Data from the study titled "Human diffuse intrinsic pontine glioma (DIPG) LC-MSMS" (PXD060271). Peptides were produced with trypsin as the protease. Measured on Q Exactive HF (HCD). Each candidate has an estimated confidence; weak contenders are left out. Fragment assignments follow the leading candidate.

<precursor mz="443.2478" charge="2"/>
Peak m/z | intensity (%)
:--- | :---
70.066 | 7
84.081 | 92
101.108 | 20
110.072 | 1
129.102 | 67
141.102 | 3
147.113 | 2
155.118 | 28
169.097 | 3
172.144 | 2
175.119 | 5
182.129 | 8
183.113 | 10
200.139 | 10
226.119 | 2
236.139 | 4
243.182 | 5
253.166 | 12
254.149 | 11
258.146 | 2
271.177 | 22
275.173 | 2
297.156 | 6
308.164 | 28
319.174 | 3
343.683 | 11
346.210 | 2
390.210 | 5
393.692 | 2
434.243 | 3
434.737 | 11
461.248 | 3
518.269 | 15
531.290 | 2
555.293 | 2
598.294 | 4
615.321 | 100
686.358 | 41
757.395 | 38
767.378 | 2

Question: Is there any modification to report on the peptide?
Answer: No, none to report.

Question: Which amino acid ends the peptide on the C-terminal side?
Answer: Arginine, symbol R.

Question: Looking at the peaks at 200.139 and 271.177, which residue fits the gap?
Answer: The gap is 71.038, which matches alanine (A), residue mass 71.037.

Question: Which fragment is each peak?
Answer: P immonium (70.066); K-NH3 immonium (84.081); a(1) (101.108); int(AP-CO) (141.102); int(AP) (169.097); a(2) (172.144); y(1) (175.119); b(2)-H2O (182.129); b(2)-NH3 (183.113); b(2) (200.139); int(APG) (226.119); a(3) (243.182); b(3)-H2O (253.166); b(3)-NH3 (254.149); b(3) (271.177); int(AAPG) (297.156); y(7)++ (308.164); y(3) (319.174); y(8)++ (343.683); y(4) (390.210); precursor-H2O++ (434.243); precursor-NH3++ (434.737); y(5) (461.248); y(6) (518.269); y(7)-NH3 (598.294); y(7) (615.321); y(8) (686.358); y(9) (757.395)

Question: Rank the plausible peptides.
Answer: KAAPGAAGSR
Confidence: 99%